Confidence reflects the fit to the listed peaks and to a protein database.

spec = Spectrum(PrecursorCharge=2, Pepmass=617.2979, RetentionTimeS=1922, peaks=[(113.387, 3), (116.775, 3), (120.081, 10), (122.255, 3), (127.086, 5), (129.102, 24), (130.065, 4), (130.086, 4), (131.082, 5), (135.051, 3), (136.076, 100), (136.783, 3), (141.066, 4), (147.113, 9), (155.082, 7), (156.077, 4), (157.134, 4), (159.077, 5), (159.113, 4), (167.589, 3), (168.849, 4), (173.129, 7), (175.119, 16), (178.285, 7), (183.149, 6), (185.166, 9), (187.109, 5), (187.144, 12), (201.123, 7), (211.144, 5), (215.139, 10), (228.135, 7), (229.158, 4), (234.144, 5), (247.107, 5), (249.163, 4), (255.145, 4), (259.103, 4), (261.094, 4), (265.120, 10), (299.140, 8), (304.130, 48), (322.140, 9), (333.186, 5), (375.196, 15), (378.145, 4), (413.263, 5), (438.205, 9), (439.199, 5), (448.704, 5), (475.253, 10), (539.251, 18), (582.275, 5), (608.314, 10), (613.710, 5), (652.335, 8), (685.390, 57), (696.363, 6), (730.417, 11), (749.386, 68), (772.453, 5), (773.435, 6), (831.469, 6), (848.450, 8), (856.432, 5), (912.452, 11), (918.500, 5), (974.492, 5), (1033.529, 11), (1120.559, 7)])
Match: GTYYPLTGM[Oxidation]SK - secure, 99%
Monoisotopic mass: 1232.5747 Da; Precursor error: +5.3 ppm; Explained intensity: 64%; Backbone bonds with an ion: 8 of 10; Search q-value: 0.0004
Matched peaks: 147.113 [y1] | 234.144 [y2] | 438.205 [y4] | 539.251 [y5] | 652.335 [y6] | 749.386 [y7] | 375.196 [y7 2+] | 912.452 [y8] | 159.077 [b2] | 322.140 [b3] | 129.102 [y1-H2O] | 130.086 [y1-NH3] | 475.253 [y5-CH4SO] | 685.390 [y7-CH4SO] | 848.450 [y8-CH4SO] | 141.066 [b2-H2O] | 304.130 [b3-H2O] | 131.082 [a2] | 183.149 [int. PL-CO] | 187.144 [int. LT-CO] | 211.144 [int. PL] | 215.139 [int. LT] | 247.107 [int. TY-H2O] | 265.120 [int. TY] | 136.076 [imm Y]

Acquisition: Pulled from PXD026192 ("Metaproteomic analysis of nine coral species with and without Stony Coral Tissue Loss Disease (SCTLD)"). The sample: organism: Pseudodiploria strigosa; material: coral nubbin (tissue with skeleton). Proteins were cut into peptides with trypsin. Measured on Orbitrap Fusion Lumos.